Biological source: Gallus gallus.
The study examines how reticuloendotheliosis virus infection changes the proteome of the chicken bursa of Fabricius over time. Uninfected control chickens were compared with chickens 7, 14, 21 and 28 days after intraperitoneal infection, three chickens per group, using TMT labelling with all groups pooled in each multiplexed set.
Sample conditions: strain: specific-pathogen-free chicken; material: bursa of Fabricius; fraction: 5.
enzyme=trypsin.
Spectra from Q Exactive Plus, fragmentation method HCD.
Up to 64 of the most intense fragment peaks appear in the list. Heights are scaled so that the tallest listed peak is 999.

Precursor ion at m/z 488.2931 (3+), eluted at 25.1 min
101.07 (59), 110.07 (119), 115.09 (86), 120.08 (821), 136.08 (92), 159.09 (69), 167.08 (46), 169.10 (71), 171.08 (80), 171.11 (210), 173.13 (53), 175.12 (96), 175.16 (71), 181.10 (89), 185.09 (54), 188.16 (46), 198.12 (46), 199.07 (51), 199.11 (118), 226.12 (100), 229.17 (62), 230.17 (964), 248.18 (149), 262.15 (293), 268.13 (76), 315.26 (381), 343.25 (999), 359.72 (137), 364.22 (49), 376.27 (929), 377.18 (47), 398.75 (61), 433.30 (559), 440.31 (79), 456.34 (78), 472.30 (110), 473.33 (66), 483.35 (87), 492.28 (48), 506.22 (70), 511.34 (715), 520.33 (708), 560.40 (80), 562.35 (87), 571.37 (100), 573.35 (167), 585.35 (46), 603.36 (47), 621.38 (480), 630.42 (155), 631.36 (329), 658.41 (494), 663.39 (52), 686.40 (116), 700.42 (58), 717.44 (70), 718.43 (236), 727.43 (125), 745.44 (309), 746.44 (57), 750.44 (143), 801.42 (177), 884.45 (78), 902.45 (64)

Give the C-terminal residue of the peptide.
Lysine (K)

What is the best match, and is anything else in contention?
(+229.16)-IPAFSPTSGK(+229.16)
Confidence in the match: high

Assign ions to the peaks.
immonium F (120.08) | int SP-18 (167.08) | int PA (169.10) | int PT-28 (171.11) | int PT-18 (181.10) | int SP (185.09) | int PT (199.11) | intact tag (230.17) | a1 (315.26) | b1 (343.25) | y5^2 (359.72) | y1 (376.27) | y2 (433.30) | b2 (440.31) | a3 (483.35) | b3 (511.34) | y3 (520.33) | y4-18 (603.36) | y4 (621.38) | a4 (630.42) | b4 (658.41) | y5-18 (700.42) | y5 (718.43) | b5-18 (727.43) | b5 (745.44)

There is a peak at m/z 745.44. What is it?
m/z 745.44 represents b5, namely the first 5 residues (IPAFS), charge 1+.

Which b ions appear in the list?
b1, b2, b3, b4 and b5.

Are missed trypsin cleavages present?
No missed sites.

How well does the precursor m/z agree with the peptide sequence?
Theoretical m/z = 488.2938, thus error = -1.5 ppm.